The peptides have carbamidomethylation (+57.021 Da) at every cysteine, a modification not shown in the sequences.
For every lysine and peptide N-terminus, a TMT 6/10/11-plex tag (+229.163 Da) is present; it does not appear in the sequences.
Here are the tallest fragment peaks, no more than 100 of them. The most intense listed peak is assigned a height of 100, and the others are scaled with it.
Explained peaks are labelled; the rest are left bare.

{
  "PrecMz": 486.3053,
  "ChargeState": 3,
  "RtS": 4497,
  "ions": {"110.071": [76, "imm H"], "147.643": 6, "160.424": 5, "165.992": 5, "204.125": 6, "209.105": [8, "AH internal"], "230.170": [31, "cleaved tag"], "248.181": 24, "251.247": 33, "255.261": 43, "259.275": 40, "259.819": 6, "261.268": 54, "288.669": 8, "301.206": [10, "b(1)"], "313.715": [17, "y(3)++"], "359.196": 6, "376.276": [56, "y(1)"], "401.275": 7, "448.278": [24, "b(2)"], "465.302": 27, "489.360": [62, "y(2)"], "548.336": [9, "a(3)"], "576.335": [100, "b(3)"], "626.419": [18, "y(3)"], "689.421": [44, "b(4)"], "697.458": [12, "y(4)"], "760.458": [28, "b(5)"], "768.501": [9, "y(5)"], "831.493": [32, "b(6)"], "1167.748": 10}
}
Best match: AFQIAAHLK
Est. probability: 0.99
PTMs: only the fixed ones
Theoretical neutral mass: 1455.8968 Da
Intensity explained: 66%
Protein match: Isoform 2 of Inhibitor of nuclear factor kappa-B kinase-interacting protein (Ikbip, Q9DBZ1-2)
Protein positions: 109-117
Species: Mus musculus
Neutral mass: 1455.894 Da
Residues the ladder does not order: none

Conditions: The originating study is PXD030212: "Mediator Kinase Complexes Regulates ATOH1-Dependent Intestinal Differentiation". Derived from Mus musculus. Recorded for this sample: material: small intestinal organoids. Enzymatic digestion was performed using trypsin. Run on Orbitrap Exploris 480.